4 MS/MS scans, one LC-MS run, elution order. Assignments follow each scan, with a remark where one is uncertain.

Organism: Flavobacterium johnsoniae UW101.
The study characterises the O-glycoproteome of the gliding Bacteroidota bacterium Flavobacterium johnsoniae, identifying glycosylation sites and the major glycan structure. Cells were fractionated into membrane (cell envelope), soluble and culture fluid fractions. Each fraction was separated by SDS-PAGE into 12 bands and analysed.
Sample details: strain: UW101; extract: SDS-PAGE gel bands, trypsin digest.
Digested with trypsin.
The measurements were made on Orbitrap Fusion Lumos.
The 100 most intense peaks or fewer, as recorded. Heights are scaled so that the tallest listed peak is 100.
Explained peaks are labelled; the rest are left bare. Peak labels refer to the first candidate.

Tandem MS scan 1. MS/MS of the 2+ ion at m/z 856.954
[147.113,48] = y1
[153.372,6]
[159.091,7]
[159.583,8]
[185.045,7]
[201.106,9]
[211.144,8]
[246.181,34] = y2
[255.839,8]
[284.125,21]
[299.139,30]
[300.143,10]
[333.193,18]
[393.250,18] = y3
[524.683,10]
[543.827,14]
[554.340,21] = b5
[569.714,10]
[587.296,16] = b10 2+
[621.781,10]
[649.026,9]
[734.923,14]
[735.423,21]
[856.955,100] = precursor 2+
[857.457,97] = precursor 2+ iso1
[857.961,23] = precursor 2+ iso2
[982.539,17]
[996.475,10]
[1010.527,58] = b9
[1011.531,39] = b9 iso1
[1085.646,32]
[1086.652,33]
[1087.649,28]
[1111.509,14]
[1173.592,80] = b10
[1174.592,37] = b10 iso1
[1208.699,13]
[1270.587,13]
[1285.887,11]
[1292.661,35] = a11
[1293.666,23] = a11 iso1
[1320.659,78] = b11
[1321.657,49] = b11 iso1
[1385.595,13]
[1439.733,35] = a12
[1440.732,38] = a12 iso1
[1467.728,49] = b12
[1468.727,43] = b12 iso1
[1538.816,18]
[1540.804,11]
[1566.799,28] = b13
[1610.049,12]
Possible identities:
1. VNLARPETEYFFVK (90%)
Formula: C81H121N19O22
Calculated mass: 1711.8934 Da
Residues whose order the peaks leave open: V1-R5, P6-E9

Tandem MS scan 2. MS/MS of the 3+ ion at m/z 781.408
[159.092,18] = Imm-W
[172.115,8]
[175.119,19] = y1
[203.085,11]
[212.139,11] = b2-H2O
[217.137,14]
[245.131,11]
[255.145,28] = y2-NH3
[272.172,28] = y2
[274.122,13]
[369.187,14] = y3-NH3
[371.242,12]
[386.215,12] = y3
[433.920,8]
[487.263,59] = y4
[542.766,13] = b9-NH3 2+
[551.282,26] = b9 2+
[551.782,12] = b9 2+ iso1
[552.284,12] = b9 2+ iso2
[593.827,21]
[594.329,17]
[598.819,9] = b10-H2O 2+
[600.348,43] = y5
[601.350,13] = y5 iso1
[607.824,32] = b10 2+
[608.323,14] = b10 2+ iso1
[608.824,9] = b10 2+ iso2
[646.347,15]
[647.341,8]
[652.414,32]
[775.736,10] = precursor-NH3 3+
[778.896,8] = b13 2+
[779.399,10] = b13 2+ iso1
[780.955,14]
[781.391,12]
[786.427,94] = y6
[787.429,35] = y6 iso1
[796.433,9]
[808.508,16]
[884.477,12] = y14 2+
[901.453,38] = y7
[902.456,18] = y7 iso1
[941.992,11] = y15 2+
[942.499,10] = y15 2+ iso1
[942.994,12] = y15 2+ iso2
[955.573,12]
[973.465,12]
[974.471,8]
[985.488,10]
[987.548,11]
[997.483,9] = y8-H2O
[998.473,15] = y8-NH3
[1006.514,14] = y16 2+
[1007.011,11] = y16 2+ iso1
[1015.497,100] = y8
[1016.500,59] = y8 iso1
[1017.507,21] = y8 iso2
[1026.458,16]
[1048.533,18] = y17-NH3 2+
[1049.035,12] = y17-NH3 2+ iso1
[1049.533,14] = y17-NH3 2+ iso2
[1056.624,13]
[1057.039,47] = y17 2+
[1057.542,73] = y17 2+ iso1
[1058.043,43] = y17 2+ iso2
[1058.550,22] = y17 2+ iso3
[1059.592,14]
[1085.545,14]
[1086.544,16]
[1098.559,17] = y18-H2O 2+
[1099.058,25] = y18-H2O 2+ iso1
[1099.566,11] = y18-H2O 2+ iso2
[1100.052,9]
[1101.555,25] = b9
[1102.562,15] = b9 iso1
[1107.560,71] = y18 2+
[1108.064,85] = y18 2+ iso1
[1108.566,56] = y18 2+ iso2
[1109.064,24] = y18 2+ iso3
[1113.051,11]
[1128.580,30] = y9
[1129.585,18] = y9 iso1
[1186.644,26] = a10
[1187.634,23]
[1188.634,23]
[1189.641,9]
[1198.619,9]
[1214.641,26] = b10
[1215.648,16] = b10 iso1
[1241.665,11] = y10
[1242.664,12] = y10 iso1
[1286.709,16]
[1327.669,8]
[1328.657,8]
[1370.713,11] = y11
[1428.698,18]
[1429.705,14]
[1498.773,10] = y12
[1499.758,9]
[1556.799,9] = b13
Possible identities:
1. KTTEDRIQELINDWITNPR (99%)
Formula: C101H164N30O34
Calculated mass: 2341.2026 Da
Residues whose order the peaks leave open: R6-I7

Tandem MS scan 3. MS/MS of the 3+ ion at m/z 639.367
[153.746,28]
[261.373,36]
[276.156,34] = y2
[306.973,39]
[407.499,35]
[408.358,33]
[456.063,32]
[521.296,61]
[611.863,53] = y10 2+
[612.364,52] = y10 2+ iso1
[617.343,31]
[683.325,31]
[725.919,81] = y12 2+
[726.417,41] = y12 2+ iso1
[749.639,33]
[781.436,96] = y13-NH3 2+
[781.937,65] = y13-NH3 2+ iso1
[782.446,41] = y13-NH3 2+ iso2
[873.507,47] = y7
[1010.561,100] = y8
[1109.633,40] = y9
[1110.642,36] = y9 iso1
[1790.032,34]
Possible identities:
1. [-17.0265]-QLLQEVLVHLDQLKEK (90%)
Formula: C87H146N22O26
Calculated mass: 1915.0779 Da
Residues whose order the peaks leave open: Q1-Q4, E5-V6, L10-K14, E15-K16

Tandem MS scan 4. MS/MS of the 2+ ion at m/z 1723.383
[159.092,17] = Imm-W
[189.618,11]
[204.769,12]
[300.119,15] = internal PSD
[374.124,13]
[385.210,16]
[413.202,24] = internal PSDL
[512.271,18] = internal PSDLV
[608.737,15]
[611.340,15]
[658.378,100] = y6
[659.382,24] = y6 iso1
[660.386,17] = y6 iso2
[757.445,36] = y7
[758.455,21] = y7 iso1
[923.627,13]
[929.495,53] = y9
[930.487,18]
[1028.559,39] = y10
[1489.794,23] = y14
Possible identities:
1. GGWGQGNSLTVINSATNTVVTNFVVGDVPSDLVK (60%)